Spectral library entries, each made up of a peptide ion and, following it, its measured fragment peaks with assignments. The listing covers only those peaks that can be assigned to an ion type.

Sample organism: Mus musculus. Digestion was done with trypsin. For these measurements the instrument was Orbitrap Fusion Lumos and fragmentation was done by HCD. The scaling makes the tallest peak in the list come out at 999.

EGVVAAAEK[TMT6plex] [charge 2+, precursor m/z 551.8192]
143.081 45 AA internal
143.118 53 VA-CO internal
157.097 18 GV internal
169.061 140 b2-H2O
171.113 101 VA internal
171.149 32 VV-CO internal
173.092 15 AE-CO internal
187.071 355 b2
199.144 23 VV internal
201.087 54 AE internal
214.119 21 AAA internal
230.170 251 intact tag
242.150 50 VAA internal
256.166 35 GVV internal
258.145 61 a3
268.129 88 b3-H2O
272.124 21 AAE internal
286.140 314 b3
327.203 18 GVVA internal
357.213 35 a4
367.198 89 b4-H2O
376.276 488 y1
385.208 24 b4
428.251 34 a5
438.235 44 b5-H2O
456.245 19 b5
487.308 55 y2-H2O
505.318 498 y2
576.355 726 y3
629.382 19 y4-H2O
647.392 882 y4
700.419 24 y5-H2O
718.429 999 y5
817.497 287 y6
How sure: 0.99

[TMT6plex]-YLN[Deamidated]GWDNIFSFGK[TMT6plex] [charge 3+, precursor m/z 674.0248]
120.081 558 Imm-F
159.092 250 Imm-W
207.113 133 FS-CO internal
230.077 87 DN internal
230.170 443 intact tag
235.108 43 FS internal
244.108 28 GW internal
302.114 39 WD internal
365.239 64 a1
376.276 251 y1
393.234 269 b1
416.157 29 WDN internal
433.298 999 y2
474.163 36 N[Deamidated]GWD internal
478.323 52 a2
506.318 403 b2
580.366 573 y3
621.345 756 b3
649.387 48 y4-H2O
650.374 37 y4-NH3
667.398 893 y4
678.367 629 b4
796.457 59 y5-H2O
814.467 625 y5
836.451 126 a5
864.446 205 b5
961.462 28 b6-H2O
979.473 600 b6
1065.521 117 a7
1066.524 123 a7 isotope
1075.507 30 b7-H2O
1093.516 796 b7
1094.518 904 b7 isotope
1178.604 50 a8
1206.599 66 b8
How sure: 0.99

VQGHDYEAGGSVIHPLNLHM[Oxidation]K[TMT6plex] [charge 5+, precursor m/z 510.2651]
136.076 327 Imm-Y
228.134 102 b2
230.170 250 intact tag
298.689 213 y3-CH4SO^2
310.114 182 GHD internal
325.187 391 PLN internal
330.688 136 y3^2
376.276 565 y1
412.253 146 y5-CH4SO^2
438.173 93 QGHD internal
438.271 112 PLNL internal
444.252 107 y5^2
459.312 999 y2-CH4SO
517.321 821 y7-CH4SO^2
523.310 306 y2
537.241 135 b5
549.320 573 y7^2
575.330 163 PLNLH internal
585.850 204 y8-CH4SO^2
596.371 583 y3-CH4SO
617.849 199 y8^2
660.369 204 y3
700.304 102 b6
709.455 194 y4-CH4SO
823.497 199 y5-CH4SO
829.344 101 b7
887.495 89 y5
936.581 129 y6-CH4SO
1033.633 462 y7-CH4SO
1083.447 102 b11-H2O
1097.630 182 y7
How sure: 0.99